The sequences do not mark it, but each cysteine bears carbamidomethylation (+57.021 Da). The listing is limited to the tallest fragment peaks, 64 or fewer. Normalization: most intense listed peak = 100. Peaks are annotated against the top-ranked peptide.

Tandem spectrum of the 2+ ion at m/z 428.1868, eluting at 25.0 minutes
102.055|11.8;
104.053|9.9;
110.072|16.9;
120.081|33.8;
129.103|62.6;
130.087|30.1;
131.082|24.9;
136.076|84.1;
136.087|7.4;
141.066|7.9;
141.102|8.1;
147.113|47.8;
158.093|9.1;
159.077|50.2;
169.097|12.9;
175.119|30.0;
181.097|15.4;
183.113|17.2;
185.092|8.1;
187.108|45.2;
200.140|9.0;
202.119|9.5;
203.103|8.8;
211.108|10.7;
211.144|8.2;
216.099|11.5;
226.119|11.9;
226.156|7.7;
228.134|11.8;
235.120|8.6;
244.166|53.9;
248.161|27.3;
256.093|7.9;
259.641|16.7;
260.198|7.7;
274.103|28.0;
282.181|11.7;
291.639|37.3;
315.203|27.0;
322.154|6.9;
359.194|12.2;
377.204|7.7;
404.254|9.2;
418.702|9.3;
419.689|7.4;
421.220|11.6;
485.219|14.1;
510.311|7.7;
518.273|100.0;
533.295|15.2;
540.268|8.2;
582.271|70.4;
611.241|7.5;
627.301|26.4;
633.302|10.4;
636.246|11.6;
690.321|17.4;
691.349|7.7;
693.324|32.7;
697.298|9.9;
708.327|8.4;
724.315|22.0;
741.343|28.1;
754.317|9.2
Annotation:
* 518.273 = y4-CH4SO
* 136.076 = immonium Y
* 582.271 = y4
* 159.077 = b2
* 291.639 = y4 2+
* 175.119 = y1
* 274.103 = b3
* 131.082 = a2
* 690.321 = y6-CH4SO
* 259.641 = y4-CH4SO 2+
* 485.219 = y3
* 421.220 = y3-CH4SO
* 633.302 = y5-CH4SO
* 697.298 = y5
* 104.053 = immonium M
* 754.317 = y6
* 158.093 = y1-NH3
* 141.066 = b2-H2O
* 256.093 = b3-H2O
* 322.154 = y2
Sequence: TGDPYM(ox)R (99%)
Molecular formula: C35H54N10O13S
Error: -0.2 ppm
Share of listed intensity explained: 42%
Precursor neutral mass: 854.359 Da
Stretches of unproven order: none

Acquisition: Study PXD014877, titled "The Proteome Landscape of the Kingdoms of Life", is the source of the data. Recorded for this sample: organism: Gallus gallus; fraction: high-pH fraction 7. The proteins underwent trypsin digestion. Spectra from Q Exactive, fragmentation method HCD.